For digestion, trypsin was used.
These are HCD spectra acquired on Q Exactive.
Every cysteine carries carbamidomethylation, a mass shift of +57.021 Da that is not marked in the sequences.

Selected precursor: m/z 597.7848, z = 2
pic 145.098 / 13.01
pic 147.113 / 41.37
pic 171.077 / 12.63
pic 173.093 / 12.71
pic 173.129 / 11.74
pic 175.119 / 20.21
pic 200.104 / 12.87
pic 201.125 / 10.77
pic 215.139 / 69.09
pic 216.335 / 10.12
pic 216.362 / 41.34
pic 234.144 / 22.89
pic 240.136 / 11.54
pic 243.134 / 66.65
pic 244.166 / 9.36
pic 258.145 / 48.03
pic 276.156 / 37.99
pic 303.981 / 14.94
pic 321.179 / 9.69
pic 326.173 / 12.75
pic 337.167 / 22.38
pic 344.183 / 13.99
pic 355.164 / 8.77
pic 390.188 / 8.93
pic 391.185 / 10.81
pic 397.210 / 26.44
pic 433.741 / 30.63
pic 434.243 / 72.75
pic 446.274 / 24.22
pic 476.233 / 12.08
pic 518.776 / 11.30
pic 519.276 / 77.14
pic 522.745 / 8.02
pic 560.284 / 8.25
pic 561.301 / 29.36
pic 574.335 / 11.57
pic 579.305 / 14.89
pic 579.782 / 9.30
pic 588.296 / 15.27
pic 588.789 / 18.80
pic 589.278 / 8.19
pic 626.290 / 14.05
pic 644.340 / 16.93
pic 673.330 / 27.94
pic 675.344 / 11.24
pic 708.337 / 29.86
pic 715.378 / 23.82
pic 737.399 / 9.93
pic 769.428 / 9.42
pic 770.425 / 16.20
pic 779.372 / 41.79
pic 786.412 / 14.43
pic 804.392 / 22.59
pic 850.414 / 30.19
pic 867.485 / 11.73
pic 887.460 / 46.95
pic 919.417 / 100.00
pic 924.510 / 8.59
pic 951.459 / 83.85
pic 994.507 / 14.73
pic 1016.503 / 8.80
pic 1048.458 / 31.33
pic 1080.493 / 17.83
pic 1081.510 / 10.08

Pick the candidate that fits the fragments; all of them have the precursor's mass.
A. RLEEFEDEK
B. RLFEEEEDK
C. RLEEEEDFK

RLEEFEDEK, candidate A.

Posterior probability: 0.95
Annotation: {"147.113": "y1", "276.156": "y2", "391.185": "y3", "675.344": "b5", "804.392": "b6", "919.417": "b7", "1048.458": "b8", "258.145": "y2-H2O", "588.789": "precursor-H2O++", "589.278": "precursor-NH3++"}